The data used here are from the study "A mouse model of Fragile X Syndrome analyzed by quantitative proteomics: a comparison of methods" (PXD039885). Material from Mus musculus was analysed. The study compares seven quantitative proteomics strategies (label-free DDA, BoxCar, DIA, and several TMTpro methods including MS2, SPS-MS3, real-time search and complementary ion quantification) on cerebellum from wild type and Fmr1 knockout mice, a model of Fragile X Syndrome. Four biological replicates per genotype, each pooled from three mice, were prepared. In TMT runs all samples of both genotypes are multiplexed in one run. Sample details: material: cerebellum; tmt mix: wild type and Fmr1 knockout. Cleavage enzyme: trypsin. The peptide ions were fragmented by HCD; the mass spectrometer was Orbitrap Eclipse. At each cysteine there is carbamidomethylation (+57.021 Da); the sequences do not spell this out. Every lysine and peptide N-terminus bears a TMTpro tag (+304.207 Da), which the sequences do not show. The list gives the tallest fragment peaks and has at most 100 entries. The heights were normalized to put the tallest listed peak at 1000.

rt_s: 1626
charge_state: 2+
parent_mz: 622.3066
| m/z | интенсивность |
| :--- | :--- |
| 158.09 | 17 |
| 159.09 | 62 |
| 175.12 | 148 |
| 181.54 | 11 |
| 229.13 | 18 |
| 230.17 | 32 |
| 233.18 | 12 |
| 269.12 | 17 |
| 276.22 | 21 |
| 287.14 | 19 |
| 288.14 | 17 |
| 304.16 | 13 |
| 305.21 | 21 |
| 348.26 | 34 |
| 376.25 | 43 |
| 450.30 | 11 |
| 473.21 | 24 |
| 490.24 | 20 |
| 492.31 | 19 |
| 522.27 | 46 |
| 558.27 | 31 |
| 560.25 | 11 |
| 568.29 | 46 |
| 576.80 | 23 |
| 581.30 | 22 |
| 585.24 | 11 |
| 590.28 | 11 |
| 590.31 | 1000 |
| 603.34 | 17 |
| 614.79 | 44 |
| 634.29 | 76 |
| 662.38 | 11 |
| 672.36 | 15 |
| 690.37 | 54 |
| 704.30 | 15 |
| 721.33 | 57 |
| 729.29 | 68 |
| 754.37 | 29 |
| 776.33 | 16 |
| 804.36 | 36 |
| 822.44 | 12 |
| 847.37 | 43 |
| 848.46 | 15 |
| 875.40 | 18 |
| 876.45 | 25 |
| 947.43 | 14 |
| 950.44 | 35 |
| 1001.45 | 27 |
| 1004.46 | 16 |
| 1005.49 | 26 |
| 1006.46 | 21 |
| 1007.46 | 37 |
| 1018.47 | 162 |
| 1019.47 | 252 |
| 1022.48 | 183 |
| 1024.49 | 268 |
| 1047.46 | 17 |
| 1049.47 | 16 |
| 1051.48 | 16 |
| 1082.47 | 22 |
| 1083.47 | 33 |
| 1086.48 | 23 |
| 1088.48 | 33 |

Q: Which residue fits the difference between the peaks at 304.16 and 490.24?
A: Gap: 186.08 | Match: tryptophan (W) | Residue mass: 186.08

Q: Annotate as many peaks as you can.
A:
| m/z | ion |
|---|---|
| 175.12 | y1+ +R |
| 304.16 | y2+ +E |
| 490.24 | y3+ +W |
| 634.29 | y5+ +GS |
| 721.33 | y6+ +S |
| 376.25 | b1+ +A |
| 754.37 | b5+ |
| 158.09 | y1-NH3+ |
| 287.14 | y2-NH3+ |
| 473.21 | y3-NH3+ |
| 560.25 | y4-NH3+ |
| 704.30 | y6-NH3+ |
| 804.36 | y7-CH4SO+ |
| 603.34 | b4-CH4SO+ |
| 690.37 | b5-CH4SO+ |
| 876.45 | b6-CH4SO+ |
| 1051.48 | b7-H2O+ |
| 348.26 | a1+ |
| 590.31 | precursor-CH4SO++ |
| 159.09 | imm. W |
| 305.21 | intact tag |

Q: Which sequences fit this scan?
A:
1. AM(+15.99)SGSWER, 99%